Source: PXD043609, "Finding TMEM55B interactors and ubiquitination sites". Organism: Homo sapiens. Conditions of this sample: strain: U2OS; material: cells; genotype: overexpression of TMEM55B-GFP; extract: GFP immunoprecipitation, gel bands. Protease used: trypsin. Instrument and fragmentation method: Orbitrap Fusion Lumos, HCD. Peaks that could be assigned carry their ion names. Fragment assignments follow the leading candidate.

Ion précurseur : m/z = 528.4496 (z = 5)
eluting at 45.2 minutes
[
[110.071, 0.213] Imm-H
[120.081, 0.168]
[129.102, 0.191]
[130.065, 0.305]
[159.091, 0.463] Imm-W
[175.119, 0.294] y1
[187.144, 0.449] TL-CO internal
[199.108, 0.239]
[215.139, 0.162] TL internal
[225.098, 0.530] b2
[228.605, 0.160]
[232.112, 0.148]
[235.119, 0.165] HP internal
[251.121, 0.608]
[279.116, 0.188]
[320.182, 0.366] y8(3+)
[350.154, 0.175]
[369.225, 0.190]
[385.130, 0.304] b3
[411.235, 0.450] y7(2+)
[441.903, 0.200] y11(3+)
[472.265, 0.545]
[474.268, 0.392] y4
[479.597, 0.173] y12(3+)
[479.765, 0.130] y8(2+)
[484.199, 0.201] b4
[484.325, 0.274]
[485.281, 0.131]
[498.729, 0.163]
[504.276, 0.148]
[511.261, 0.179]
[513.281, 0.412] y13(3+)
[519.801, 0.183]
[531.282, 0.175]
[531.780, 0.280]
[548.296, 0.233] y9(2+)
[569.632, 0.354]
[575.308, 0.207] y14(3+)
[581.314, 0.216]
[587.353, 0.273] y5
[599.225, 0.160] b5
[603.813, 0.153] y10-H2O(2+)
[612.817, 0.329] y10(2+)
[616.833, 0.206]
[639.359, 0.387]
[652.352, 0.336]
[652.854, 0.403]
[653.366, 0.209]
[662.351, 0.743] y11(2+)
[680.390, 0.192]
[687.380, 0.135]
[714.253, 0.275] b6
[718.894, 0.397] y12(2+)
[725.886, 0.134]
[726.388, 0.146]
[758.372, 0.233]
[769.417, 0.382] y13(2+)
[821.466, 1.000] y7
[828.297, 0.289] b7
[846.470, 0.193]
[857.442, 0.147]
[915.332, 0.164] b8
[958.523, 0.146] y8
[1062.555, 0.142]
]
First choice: SHC(+57.02)VDDNSWTLVEHHPHLGLER 99%
PTMs: carbamidomethylation on C3
Formula: C113H168N36O36S
Error: -1.0 ppm
Cleavages seen: 17 of 21
Protein: Growth factor receptor-bound protein 10 (GRB10, Q13322)
Stretches of unproven order: S1-H2, P16-H17, G19-E21